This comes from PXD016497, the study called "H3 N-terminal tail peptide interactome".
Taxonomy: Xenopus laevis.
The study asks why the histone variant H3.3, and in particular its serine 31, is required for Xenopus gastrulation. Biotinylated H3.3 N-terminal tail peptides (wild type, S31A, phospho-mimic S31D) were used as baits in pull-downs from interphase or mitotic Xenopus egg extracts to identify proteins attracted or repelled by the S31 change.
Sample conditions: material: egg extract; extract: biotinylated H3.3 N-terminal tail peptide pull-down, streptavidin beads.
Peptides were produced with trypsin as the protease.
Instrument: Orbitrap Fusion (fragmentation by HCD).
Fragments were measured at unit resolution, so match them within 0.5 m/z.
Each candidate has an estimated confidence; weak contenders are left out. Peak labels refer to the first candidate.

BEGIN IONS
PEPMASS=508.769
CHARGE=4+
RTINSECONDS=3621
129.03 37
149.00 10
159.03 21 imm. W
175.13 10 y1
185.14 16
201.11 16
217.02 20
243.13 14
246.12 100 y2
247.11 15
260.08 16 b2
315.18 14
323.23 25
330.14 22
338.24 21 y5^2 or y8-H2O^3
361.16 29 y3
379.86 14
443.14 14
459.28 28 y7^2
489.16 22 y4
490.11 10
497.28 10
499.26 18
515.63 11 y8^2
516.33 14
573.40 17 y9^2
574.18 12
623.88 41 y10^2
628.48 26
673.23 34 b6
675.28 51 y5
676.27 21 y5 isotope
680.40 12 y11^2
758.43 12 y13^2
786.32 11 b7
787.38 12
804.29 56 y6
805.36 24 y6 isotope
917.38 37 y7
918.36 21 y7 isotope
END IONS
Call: MQEKGVITDILEWKDAR
Confidence: 0.99
Calculated mass: 2031.0459 Da
Share of listed intensity explained: 65%
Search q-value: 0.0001
Protein match: acetyl-CoA carboxylase (LOC108715603, A0A1L8HZX3)
Position in protein: 2275-2291
Species: Xenopus laevis
Order taken from the database: M1-Q2, E3-K4, G5-V6